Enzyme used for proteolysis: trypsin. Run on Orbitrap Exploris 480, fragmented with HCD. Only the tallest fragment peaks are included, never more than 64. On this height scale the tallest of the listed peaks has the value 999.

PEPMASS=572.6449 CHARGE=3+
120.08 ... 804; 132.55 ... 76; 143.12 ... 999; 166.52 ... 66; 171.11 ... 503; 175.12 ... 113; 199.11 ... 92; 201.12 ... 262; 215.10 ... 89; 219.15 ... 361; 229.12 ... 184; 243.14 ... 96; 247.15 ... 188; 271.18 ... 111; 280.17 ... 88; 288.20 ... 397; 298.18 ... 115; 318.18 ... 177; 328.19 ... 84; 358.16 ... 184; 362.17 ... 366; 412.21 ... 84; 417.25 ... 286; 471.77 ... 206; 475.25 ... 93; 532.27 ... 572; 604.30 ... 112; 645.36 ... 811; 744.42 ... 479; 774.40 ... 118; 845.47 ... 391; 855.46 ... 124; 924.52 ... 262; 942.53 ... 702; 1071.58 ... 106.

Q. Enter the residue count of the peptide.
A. Length: 15 residues.

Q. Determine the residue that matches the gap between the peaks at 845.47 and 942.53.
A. The step is 97.06; proline (P) has residue mass 97.05 and matches it.

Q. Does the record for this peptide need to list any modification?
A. No.

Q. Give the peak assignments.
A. 120.08 [immonium F], 143.12 [a2], 171.11 [b2], 175.12 [y1], 199.11 [internal PT], 201.12 [internal TV], 215.10 [internal VD], 219.15 [internal VF-CO], 229.12 [internal DL], 247.15 [internal VF], 271.18 [y2-NH3], 288.20 [y2], 298.18 [internal PTV], 318.18 [b3], 358.16 [internal DLE], 362.17 [internal FVD], 417.25 [b4], 471.77 [y8++], 532.27 [b5], 645.36 [b6], 744.42 [y6], 774.40 [b7], 845.47 [y7], 924.52 [y8-H2O], 942.53 [y8], 1071.58 [b10]

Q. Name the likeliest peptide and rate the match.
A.
* AVFVDLEPTVIDEIR: near certain

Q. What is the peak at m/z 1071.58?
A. The ion b10 gives the peak at m/z 1071.58; it corresponds to the first 10 residues (AVFVDLEPTV), charge 1+.

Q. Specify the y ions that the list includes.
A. y1, y2, y6, y7 and y8.